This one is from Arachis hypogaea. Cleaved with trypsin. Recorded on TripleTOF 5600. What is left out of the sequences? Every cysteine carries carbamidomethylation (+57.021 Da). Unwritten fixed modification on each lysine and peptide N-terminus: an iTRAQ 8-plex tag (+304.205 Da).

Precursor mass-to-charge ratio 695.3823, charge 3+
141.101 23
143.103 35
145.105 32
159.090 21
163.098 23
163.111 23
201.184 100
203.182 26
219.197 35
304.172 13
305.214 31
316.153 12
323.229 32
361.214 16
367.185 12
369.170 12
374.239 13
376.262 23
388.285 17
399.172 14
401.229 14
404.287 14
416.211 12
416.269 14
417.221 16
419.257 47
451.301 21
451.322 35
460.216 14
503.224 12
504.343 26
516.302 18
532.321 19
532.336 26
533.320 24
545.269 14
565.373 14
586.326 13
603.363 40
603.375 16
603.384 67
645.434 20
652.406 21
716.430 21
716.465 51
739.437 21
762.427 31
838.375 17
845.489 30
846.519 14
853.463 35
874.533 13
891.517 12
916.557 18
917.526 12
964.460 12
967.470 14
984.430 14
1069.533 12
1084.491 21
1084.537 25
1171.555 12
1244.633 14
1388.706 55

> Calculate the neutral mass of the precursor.
The neutral mass is 2083.125 Da, from (m/z − 1.00728) × 3.

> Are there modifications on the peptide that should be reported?
Nope.

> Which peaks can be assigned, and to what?
305.214 tag ion
316.153 internal VSE
361.214 y4-18^2
419.257 b1
451.322 y1
504.343 a2
532.336 b2
603.375 b3
716.465 b4
739.437 y4
845.489 b5
853.463 y6
916.557 b6
1069.533 y8

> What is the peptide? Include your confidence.
NLAIEAVSEGGSSNK, high

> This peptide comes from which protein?
Uncharacterized protein (Ahy_A04g017898, A0A445DCD9), residues 427 to 441 (shared; other genes: 1).

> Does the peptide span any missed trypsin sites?
No site was missed.

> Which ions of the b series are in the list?
b1, b2, b3, b4, b5 and b6.